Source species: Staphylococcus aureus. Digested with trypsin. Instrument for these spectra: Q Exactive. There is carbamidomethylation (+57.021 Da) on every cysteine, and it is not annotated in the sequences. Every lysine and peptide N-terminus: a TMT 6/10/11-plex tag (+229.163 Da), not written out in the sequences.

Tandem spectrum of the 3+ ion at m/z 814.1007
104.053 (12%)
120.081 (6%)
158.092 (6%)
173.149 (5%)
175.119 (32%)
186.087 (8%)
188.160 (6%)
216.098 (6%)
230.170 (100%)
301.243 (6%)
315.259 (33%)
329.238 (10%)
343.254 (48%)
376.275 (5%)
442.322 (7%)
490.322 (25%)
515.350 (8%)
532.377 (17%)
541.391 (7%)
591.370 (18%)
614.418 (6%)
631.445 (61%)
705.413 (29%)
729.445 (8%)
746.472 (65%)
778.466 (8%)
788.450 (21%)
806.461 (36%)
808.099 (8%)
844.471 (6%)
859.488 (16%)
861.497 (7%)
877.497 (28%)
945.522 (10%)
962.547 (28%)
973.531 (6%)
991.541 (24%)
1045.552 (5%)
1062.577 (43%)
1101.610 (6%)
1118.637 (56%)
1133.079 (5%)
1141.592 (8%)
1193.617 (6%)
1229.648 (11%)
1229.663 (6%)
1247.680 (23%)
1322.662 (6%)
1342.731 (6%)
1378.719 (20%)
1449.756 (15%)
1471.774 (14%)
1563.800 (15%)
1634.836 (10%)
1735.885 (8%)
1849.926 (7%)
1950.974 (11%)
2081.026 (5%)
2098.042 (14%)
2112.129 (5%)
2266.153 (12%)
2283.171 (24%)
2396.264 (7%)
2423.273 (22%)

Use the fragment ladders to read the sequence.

The precursor at m/z 814.1007, charge 3+, has a neutral mass of 2439.280 Da.

y series, reading in from the C-terminus, initial value water plus a proton (19.018):
y1 175.119: +156.101 = R
y2 532.377: +357.258 = K(+229.16)
y3 631.445: +99.068 = V
y4 746.472: +115.027 = D
y5 861.497: +115.025 = D
y6 962.547: +101.050 = T
y ion 1118.637: +156.090 = a gap consistent with R, or G + V
y ion 1247.680: +129.043 = E
y ion 1378.719: +131.039 = M
y ion 1449.756: +71.037 = A
y ion 1563.800: +114.044 = N
y ion 1634.836: +71.036 = A
y ion 1735.885: +101.049 = T
y ion 1849.926: +114.041 = N
y ion 1950.974: +101.048 = T
y ion 2098.042: +147.068 = F
Interval from the last y ion to the full peptide (MH+): 342.25 = L/I with the terminal +229.16

The b ions, taken from the N-terminus, build up from a proton (1.007):
b1 343.254: +342.247 = L/I with the terminal +229.16
b2 490.322: +147.068 = F
b3 591.370: +101.048 = T
b4 705.413: +114.043 = N
b5 806.461: +101.048 = T
b6 877.497: +71.036 = A
b7 991.541: +114.044 = N
b8 1062.577: +71.036 = A
b9 1193.617: +131.040 = M
b10 1322.662: +129.045 = E

These singly charged ions give only part of the sequence: LFTNTANAME[156.090 Da]TDDVKR. Any L could be I.

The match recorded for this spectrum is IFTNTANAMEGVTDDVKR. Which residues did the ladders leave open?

- GV: calculated 156.090, observed 156.090
The whole peptide comes to 2439.283 Da, against 2439.280 measured.

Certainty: confident
Interpreted peaks: 230.170 = intact tag | 746.472 = y4 | 631.445 = y3 | 1118.637 = y8 | 343.254 = b1 | 1062.577 = b8 | 806.461 = b5 | 315.259 = a1 | 175.119 = y1 | 705.413 = b4 | 962.547 = y6 | 877.497 = b6 | 490.322 = b2 | 991.541 = b7 | 1247.680 = y9 | 788.450 = b5-H2O | 1378.719 = y10 | 591.370 = b3 | 532.377 = y2 | 859.488 = b6-H2O | 1449.756 = y11 | 1563.800 = y12 | 2098.042 = y17 | 104.053 = imm(M) | 1950.974 = y16 | 1634.836 = y13 | 945.522 = y6-NH3 | 186.087 = internal-AN | 1735.885 = y14 | 808.099 = precursor-H2O³⁺ | 778.466 = a5 | 515.350 = y2-NH3 | 729.445 = y4-NH3 | 1849.926 = y15 | 861.497 = y5 | 120.081 = imm(F) | 973.531 = b7-H2O | 1101.610 = y8-NH3 | 216.098 = internal-TN | 1193.617 = b9 | 1229.663 = y9-H2O | 614.418 = y3-NH3 | 844.471 = y5-NH3 | 158.092 = y1-NH3 | 1322.662 = b10 | 2081.026 = y17-NH3 | 1045.552 = b8-NH3